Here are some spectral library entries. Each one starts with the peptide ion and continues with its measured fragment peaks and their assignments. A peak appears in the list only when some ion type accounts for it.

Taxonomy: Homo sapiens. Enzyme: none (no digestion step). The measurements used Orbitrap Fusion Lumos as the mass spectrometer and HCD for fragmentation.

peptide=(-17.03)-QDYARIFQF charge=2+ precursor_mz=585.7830
120.081   1.00 Imm-F
136.076   0.45 Imm-Y
166.086   0.68 y(1)
276.134   0.51 y(2)-H2O
277.118   0.27 y(2)-NH3
617.269   0.72 b(5)
693.370   0.14 y(5)-NH3
702.359   0.29 a(6)
730.351   0.79 b(6)
764.408   0.13 y(6)-NH3
849.425   0.46 a(7)
877.420   1.00 b(7)
977.486   0.31 a(8)
1005.477   0.67 b(8)
Match probability: 0.90

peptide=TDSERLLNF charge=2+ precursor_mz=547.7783
120.081   0.87 Imm-F
166.086   0.44 y(1)
189.087   0.28 a(2)
217.082   0.38 b(2)
228.134   0.06 internal LN
263.103   0.18 y(2)-NH3
280.129   0.18 y(2)
589.258   0.17 b(5)
662.401   0.10 y(5)
674.343   0.08 a(6)
702.342   0.30 b(6)
787.430   0.26 a(7)
791.444   0.11 y(6)
797.413   0.08 b(7)-H2O
815.427   0.69 b(7)
861.449   0.11 y(7)-NH3
878.473   1.00 y(7)
901.478   0.06 a(8)
912.446   0.10 b(8)-NH3
929.468   0.50 b(8)
993.499   0.23 y(8)
Match probability: 0.99

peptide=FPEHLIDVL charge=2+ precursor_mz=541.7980
110.071   0.05 Imm-H
120.081   0.68 Imm-F
132.102   0.40 y(1)
187.108   0.16 internal DV-CO
201.123   0.07 internal ID-CO
215.102   0.08 internal DV
217.133   0.04 a(2)
229.118   0.04 internal ID
231.170   0.10 y(2)
364.162   0.06 internal PEH
426.716   0.44 b(7)²⁺
477.245   0.08 internal PEHL
479.262   0.07 internal HLID
511.230   0.12 b(4)
590.333   0.07 internal PEHLI
596.320   0.08 a(5)
624.314   0.22 b(5)
705.357   0.28 internal PEHLID
709.402   0.06 a(6)
737.399   0.14 b(6)
834.414   0.04 b(7)-H2O
852.425   1.00 b(7)
923.502   0.09 a(8)
935.520   0.04 y(8)
951.493   0.28 b(8)
Match probability: 0.99

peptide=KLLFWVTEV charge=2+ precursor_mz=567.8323
118.086   0.54 y(1)
120.081   0.28 Imm-F
159.092   0.15 Imm-W
173.129   0.38 internal VT-CO
183.113   0.34 internal VT-H2O
201.123   0.20 internal VT
203.103   0.25 internal TE-CO
213.087   0.16 internal TE-H2O
227.175   0.10 internal LL
229.118   1.00 y(2)-H2O
231.098   0.78 internal TE
247.129   0.15 y(2)
286.156   0.10 internal WV
330.166   0.18 y(3)-H2O
334.155   0.21 internal FW
348.177   0.16 y(3)
355.271   0.32 b(3)
447.240   0.18 y(4)
502.339   0.32 b(4)
546.308   0.12 internal LFWV
660.422   0.15 a(5)
688.418   0.68 b(5)
759.493   0.23 a(6)
787.487   0.73 b(6)
870.528   0.38 b(7)-H2O
888.536   0.36 b(7)
999.565   0.18 b(8)-H2O
1017.576   0.38 b(8)
Match probability: 0.99